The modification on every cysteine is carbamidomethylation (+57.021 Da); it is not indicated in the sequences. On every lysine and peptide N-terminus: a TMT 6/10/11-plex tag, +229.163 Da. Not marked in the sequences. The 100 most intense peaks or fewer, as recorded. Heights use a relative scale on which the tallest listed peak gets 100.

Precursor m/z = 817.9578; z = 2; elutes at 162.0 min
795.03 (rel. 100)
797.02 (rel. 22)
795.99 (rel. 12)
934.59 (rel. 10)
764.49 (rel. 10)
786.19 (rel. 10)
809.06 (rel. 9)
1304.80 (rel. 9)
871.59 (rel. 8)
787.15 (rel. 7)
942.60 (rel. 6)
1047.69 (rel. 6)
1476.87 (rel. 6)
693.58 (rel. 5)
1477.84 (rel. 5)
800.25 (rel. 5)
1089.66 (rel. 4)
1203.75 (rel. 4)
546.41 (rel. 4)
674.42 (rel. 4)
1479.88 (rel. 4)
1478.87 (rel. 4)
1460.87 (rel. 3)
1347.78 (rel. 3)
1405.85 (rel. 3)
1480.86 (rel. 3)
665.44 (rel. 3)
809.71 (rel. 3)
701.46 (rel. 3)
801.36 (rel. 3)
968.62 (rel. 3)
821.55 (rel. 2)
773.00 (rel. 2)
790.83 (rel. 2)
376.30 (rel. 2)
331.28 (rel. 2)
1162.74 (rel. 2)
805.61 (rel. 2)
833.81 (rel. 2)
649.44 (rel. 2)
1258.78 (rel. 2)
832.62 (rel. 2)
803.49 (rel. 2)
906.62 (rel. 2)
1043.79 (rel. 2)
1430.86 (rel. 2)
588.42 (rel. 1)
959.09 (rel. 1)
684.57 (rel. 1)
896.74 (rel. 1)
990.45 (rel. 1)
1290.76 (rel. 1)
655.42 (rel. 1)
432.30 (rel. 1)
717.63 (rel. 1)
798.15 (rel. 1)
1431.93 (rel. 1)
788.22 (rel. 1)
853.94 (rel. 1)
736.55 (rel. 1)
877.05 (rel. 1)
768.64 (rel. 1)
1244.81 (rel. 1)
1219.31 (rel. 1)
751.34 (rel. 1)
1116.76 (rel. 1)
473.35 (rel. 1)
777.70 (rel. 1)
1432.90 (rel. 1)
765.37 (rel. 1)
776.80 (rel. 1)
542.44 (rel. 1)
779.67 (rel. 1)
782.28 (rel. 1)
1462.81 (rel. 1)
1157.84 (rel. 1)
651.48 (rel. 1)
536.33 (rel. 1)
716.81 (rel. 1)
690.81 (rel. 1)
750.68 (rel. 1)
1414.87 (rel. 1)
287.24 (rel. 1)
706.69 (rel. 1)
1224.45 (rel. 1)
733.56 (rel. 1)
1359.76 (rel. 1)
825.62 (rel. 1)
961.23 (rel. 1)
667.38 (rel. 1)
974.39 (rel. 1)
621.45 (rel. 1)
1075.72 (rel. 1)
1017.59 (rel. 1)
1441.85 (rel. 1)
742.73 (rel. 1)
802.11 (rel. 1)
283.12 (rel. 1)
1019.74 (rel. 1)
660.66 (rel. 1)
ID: TTNFAGILS[+27.9949]QGLR (prob. 90%)
PTMs: formylation on S9
Elemental formula: C69[13C]4H120N19[15N]O22
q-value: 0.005
Precursor neutral mass: 1633.901 Da
Residues the ladder does not order: Q10-G11
What each peak is: b7 at 934.59 | b5 at 764.49 | precursor-18^2 at 809.06 | y12 at 1304.80 | y8 at 871.59 | y9 at 942.60 | b8 at 1047.69 | b4 at 693.58 | y10 at 1089.66 | y11 at 1203.75 | b3 at 546.41 | b12 at 1460.87 | b11 at 1347.78 | a4 at 665.44 | y6 at 701.46 | b6 at 821.55 | b1 at 331.28 | b9 at 1162.74 | b5 iso1 at 765.37

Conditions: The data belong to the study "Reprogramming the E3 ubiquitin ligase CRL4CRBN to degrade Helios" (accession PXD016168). Source organism: Homo sapiens. The sample was digested using trypsin. MS2 spectra: CID, acquired on Orbitrap Fusion Lumos. Low-resolution MS/MS; allow 0.5 m/z on fragment masses.